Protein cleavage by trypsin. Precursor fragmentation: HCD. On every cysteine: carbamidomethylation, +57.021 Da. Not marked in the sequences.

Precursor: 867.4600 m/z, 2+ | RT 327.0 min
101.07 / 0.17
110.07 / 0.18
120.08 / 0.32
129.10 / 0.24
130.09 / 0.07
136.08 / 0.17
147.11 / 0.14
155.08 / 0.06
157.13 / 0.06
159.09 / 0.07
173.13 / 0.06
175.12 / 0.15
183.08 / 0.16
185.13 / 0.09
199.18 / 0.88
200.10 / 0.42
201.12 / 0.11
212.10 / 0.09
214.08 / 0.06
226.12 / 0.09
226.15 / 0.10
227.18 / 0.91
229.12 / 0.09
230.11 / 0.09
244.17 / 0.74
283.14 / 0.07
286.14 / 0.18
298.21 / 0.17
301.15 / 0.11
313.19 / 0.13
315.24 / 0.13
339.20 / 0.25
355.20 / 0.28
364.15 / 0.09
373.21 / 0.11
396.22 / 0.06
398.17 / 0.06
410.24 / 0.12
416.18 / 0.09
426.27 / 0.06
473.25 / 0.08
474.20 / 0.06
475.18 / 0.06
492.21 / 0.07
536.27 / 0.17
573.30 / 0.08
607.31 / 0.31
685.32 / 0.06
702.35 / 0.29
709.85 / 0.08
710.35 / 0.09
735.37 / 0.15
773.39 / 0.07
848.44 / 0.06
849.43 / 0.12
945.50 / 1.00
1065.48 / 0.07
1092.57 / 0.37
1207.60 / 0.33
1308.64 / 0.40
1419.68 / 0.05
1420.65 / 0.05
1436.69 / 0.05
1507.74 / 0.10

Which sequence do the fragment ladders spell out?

A precursor at m/z 867.4600 with charge 2+ means a neutral mass of 1732.905 Da.

y series (read from the C-terminus; start 19.018, water plus a proton):
y1 147.11: +128.09 = K
y2 244.17: +97.06 = P
y3 373.21: +129.04 = E
y4 536.27: +163.06 = Y
y5 607.31: +71.04 = A
y6 735.37: +128.06 = Q
y7 848.44: +113.07 = L/I
y8 945.50: +97.06 = P
y9 1092.57: +147.07 = F
y10 1207.60: +115.03 = D
y11 1308.64: +101.04 = T
y13 1507.74: +199.10 = a mass that would fit A + Q
Final y -> MH+: 226.17 = a mass that would fit L/I + L/I

b ions read from the N-terminal end; the starting point is a proton (1.007):
b2 227.18: +226.17 = a mass that would fit L/I + L/I
b3 298.21: +71.03 = A
b4 426.27: +128.06 = Q

Partial sequence: <226.17>AQTDFPLQAYEPK. Read L as L or I.

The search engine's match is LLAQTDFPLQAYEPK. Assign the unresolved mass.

- LL: calculated 226.168, observed 226.17
Whole peptide: calculated 1732.904 Da, measured 1732.905.

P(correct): 99%
What each peak is: immonium Q (101.07) | immonium F (120.08) | y(1)-H2O (129.10) | y(1)-NH3 (130.09) | immonium Y (136.08) | y(1) (147.11) | LA-CO internal (157.13) | LA internal (185.13) | a(2) (199.18) | AQ internal (200.10) | QT-H2O internal (212.10) | y(2)-H2O (226.15) | b(2) (227.18) | QT internal (230.11) | y(2) (244.17) | AQT-H2O internal (283.14) | b(3) (298.21) | AQT internal (301.15) | LAQ internal (313.19) | PLQ internal (339.20) | y(3)-H2O (355.20) | TDF internal (364.15) | y(3) (373.21) | PLQA internal (410.24) | AQTD internal (416.18) | b(4) (426.27) | y(8) 2+ (473.25) | QTDF internal (492.21) | y(4) (536.27) | PLQAY internal (573.30) | y(5) (607.31) | PLQAYE internal (702.35) | y(12)-H2O 2+ (709.85) | y(12)-H2O 2+ 13C (710.35) | y(6) (735.37) | y(7) (848.44) | y(8) (945.50) | y(9) (1092.57) | y(10) (1207.60) | y(11) (1308.64) | y(12)-NH3 (1419.68) | y(13) (1507.74)